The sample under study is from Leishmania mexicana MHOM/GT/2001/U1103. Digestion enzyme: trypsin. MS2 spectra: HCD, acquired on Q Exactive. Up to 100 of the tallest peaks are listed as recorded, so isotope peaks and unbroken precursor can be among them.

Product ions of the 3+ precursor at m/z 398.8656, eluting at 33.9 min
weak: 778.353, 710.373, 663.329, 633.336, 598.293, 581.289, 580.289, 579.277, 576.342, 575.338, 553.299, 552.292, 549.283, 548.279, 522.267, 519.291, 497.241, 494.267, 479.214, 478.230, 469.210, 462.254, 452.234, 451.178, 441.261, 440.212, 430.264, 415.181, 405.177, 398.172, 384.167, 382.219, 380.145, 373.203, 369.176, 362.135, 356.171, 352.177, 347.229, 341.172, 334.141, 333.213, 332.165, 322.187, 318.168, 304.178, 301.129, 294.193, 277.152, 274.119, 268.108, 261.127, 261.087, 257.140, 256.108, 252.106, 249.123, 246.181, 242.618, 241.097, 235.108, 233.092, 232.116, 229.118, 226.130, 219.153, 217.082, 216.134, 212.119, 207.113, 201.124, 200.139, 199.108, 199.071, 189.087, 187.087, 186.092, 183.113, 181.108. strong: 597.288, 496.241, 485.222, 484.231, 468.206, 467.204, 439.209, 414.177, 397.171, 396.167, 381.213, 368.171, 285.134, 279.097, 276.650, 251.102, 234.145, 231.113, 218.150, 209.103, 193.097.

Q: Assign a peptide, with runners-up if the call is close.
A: EFHAITDYAK
Estimated confidence: 99%
Competing matches: n/a

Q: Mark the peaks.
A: 181.108 is int HA-CO | 189.087 is int TD-CO | 199.071 is int TD-H2O | 200.139 is y2-H2O | 201.124 is y2-NH3 | 207.113 is int YA-CO | 209.103 is int HA | 217.082 is int TD | 218.150 is y2 | 219.153 is y2 isotope | 235.108 is int YA | 249.123 is a2 | 251.102 is int DY-CO | 252.106 is int DY-CO isotope | 257.140 is int FH-CO | 279.097 is int DY | 285.134 is int FH | 322.187 is int HAI | 341.172 is b6-H2O++ | 356.171 is int FHA | 362.135 is int TDY-H2O | 380.145 is int TDY | 381.213 is y3 | 382.219 is y3 isotope | 396.167 is b3-H2O | 397.171 is b3-H2O isotope | 398.172 is b3-H2O 2nd isotope | 414.177 is b3 | 415.181 is b3 isotope | 467.204 is b4-H2O | 468.206 is b4-H2O isotope | 469.210 is b4-H2O 2nd isotope | 478.230 is y4-H2O | 479.214 is y4-NH3 | 496.241 is y4 | 497.241 is y4 isotope | 579.277 is y5-H2O | 580.289 is b5-H2O | 581.289 is b5-H2O isotope | 597.288 is y5 | 598.293 is y5 isotope | 710.373 is y6

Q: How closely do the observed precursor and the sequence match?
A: The expected m/z is 398.8645, making the error +2.7 ppm.